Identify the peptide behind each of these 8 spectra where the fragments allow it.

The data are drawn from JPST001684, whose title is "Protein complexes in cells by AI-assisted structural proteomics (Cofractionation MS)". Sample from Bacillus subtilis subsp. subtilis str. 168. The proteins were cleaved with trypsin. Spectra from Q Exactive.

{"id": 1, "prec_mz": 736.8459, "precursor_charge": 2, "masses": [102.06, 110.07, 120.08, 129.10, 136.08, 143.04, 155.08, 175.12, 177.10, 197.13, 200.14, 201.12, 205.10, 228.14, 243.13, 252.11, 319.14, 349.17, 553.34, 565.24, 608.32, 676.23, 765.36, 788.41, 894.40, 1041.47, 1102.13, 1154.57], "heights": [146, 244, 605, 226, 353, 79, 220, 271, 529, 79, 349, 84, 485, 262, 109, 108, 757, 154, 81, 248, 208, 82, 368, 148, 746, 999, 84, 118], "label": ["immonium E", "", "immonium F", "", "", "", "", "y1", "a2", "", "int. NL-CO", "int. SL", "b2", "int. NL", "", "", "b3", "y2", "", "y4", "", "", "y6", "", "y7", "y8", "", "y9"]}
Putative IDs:
  GFNLFESLSEC[+71.0371]R 0.90

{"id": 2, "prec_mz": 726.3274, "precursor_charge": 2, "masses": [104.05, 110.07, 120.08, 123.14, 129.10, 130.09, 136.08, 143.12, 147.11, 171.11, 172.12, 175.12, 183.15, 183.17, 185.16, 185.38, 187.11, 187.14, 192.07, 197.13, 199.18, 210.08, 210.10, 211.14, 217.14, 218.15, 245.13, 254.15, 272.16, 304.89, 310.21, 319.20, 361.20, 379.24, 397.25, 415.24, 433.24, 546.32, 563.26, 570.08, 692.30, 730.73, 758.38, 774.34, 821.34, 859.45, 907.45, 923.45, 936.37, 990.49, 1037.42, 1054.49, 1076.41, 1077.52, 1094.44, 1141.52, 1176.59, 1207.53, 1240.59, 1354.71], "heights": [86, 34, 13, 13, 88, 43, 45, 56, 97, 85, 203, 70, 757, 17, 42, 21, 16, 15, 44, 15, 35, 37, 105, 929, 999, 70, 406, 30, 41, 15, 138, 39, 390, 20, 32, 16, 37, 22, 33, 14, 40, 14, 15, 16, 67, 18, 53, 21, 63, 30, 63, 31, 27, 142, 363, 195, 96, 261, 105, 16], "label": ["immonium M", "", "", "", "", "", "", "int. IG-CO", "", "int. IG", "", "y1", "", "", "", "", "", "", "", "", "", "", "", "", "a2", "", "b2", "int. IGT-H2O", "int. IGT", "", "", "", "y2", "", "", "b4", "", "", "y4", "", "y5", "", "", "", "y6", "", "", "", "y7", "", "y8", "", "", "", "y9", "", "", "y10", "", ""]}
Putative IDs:
  MIIGTDEESDWR 0.99
Formula: C61H94N16O23S; Calculated monoisotopic mass: 1450.6398 Da; Order not shown by the fragments: M1-I2, S9-D10

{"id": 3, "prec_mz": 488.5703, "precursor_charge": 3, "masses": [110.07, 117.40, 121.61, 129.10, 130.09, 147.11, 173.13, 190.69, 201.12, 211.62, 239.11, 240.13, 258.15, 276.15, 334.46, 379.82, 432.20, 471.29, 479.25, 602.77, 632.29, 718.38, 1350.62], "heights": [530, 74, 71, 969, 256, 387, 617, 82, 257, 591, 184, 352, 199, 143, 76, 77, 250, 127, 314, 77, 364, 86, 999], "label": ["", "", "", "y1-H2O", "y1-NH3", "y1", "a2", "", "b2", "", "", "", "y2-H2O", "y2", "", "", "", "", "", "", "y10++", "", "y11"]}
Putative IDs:
  LSSEERDEKNEK 0.90
Formula: C58H98N18O26; Calculated monoisotopic mass: 1462.6900 Da; Order not shown by the fragments: S3-N10

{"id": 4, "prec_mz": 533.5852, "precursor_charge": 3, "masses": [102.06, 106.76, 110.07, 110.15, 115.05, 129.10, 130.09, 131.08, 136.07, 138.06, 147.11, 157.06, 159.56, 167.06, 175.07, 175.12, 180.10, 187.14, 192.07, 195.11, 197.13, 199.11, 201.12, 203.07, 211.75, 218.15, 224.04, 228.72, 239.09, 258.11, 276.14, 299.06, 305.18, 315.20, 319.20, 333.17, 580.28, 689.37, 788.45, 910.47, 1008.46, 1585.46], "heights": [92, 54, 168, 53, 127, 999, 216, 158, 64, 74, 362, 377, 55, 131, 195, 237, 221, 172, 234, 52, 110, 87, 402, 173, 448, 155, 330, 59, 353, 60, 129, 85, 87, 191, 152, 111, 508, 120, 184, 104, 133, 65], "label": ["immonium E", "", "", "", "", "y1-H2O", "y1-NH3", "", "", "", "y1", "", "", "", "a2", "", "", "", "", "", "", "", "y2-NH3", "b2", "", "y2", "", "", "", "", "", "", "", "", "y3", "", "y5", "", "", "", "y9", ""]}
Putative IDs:
  SDIM[+15.9949]KGEEISC[+71.0371]TAK 0.90

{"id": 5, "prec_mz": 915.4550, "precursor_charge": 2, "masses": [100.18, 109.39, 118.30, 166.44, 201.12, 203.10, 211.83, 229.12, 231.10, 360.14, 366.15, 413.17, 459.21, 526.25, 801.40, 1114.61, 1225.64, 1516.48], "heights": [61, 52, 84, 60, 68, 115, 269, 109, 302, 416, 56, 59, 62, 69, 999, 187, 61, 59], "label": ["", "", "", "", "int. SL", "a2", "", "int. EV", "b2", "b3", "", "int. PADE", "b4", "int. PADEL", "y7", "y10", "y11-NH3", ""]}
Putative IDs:
  TEEVEQSLIPADELEK 0.90
Formula: C78H128N18O32; Calculated monoisotopic mass: 1828.8942 Da; Order not shown by the fragments: T1-E2, E5-Q6, S7-I9, P10-K16

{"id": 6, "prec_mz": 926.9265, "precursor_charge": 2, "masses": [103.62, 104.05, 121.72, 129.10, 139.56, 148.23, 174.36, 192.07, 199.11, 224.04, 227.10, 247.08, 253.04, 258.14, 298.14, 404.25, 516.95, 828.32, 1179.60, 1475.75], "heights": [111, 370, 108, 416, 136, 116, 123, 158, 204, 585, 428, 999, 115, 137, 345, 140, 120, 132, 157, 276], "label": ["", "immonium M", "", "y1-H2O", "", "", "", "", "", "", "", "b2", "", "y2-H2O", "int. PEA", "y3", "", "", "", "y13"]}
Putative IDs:
  MDMPEAAENLEAFKEK 0.60

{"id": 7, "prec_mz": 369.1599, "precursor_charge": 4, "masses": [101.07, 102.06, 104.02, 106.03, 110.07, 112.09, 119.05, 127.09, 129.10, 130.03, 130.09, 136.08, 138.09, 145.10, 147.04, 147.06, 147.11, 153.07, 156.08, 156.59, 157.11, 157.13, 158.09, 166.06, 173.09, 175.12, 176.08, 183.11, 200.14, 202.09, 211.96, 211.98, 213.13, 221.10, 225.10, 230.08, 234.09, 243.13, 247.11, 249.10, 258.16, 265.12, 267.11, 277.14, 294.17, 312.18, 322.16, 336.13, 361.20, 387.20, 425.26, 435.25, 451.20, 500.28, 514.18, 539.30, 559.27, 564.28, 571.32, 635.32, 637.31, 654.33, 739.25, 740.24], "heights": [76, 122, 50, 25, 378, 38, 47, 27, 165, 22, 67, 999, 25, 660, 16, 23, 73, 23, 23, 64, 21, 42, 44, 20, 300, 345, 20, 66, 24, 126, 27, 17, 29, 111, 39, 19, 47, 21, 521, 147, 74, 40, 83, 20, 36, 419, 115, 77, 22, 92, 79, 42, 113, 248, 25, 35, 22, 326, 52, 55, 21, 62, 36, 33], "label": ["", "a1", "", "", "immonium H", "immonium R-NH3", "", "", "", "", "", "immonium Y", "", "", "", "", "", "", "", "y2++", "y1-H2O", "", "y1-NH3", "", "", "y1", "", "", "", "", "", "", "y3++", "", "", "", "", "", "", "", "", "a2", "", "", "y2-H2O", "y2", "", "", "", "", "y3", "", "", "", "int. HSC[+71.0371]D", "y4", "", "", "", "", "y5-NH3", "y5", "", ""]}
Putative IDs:
  EYEHSC[+71.0371]DNLHR 0.90

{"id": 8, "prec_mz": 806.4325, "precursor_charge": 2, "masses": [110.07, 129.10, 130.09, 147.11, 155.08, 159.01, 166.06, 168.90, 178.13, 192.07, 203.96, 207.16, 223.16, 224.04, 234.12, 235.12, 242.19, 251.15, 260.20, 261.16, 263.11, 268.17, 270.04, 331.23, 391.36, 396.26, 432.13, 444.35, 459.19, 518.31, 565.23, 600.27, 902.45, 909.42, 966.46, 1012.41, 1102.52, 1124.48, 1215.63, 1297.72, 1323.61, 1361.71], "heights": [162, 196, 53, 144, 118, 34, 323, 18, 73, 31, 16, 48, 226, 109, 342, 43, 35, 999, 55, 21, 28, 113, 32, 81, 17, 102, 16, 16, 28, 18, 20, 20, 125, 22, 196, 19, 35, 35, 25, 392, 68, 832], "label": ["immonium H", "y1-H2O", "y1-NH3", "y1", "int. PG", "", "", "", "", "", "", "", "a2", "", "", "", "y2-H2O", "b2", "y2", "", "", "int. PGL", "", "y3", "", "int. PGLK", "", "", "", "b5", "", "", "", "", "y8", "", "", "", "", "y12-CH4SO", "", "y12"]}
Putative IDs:
  LHPGLKPEM[+15.9949]FDALK 0.90
Formula: C74H118N18O20S; Calculated monoisotopic mass: 1610.8490 Da; Order not shown by the fragments: L1-H2, P3-L5, P7-D11